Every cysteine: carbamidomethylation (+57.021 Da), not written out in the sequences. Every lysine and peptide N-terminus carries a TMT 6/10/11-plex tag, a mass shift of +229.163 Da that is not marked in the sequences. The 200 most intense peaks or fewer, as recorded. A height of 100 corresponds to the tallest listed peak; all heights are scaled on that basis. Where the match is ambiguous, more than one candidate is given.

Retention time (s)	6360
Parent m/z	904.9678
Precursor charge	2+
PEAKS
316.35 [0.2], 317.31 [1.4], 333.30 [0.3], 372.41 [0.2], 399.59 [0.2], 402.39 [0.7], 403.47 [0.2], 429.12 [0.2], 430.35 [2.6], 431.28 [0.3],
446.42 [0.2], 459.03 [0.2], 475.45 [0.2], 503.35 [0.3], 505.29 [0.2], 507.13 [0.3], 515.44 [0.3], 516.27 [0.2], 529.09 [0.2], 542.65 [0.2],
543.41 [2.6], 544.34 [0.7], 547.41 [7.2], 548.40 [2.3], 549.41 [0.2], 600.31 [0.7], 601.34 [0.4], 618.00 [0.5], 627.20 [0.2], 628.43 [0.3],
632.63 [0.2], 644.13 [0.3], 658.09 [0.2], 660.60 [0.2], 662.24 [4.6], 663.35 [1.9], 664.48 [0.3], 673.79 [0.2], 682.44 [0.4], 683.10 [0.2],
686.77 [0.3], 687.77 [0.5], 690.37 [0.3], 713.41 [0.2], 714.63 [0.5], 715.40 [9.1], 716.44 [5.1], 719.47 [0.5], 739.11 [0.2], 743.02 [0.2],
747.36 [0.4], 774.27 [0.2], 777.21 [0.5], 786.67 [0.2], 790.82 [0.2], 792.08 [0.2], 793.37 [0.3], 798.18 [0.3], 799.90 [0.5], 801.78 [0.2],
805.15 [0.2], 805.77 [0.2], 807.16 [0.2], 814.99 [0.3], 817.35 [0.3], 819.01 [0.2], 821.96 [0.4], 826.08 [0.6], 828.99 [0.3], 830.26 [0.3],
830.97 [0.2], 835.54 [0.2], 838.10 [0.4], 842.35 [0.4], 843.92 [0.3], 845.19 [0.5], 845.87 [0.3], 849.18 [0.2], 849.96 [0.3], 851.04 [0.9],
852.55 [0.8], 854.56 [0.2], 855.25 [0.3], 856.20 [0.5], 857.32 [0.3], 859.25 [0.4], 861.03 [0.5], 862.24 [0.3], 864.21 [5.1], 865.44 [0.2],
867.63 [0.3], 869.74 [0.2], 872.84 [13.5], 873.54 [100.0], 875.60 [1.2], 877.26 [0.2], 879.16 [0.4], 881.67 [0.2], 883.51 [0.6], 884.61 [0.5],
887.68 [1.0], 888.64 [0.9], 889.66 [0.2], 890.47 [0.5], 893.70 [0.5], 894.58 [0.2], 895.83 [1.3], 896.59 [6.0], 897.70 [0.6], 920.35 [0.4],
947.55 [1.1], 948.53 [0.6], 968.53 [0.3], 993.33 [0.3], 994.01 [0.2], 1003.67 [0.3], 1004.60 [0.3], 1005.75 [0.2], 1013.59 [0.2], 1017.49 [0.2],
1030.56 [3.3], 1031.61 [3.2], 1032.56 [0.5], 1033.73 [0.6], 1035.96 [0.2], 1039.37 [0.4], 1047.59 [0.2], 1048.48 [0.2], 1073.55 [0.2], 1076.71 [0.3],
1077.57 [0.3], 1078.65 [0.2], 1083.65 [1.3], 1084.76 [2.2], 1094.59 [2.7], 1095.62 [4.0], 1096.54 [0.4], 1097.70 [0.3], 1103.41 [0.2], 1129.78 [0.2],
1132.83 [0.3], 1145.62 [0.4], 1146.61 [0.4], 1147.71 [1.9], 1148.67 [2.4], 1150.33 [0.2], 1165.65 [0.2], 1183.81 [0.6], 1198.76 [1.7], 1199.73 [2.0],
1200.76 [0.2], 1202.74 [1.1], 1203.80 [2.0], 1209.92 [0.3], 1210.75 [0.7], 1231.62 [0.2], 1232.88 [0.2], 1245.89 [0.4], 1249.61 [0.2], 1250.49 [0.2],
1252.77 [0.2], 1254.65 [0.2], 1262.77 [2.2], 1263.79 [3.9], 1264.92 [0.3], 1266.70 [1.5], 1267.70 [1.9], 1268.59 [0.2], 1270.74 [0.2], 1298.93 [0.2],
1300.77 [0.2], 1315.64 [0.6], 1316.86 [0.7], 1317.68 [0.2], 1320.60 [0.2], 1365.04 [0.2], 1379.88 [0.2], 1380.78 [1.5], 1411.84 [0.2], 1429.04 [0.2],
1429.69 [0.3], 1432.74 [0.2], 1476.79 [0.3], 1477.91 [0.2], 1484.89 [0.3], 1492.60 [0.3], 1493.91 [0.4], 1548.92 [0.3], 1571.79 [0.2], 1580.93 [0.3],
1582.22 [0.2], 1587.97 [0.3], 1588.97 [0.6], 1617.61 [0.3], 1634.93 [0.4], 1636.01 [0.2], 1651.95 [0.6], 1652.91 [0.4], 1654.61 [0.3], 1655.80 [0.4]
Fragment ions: [(547.41, "y5"), (1094.59, "y10"), (430.35, "b2"), (543.41, "b3"), (715.40, "b5"), (1262.77, "b10"), (873.54, "y8-NH3"), (431.28, "b2 13C"), (544.34, "b3 13C"), (548.40, "y5 13C"), (716.44, "b5 13C")]
Possible sequences:
  SIIGDM(+15.99)GLDDTLASR (confidence 0.99)
Chemical formula: C72[13C]4H130N19[15N]O28S | Calculated mass: 1807.9189 Da | Mass error: +1.2 ppm | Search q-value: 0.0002 | Source protein: Band 7/Mec-2 family protein (PAPYR_6791, A0ABQ8UGX3) | Neutral mass: 1807.921 Da | Order not shown by the fragments: S1-I2, G4-D5, M6-D10, T11-R15

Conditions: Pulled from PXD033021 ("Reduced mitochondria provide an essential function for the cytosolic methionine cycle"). The biological source of the sample is Paratrimastix pyriformis. Conditions of this sample: material: cells; tmt channels: differential centrifugation subcellular fractions (LOPIT). Cleaved with trypsin. Mass spectrometer Orbitrap Fusion, fragmentation CID. Expect fragment mass errors of up to 0.5 m/z.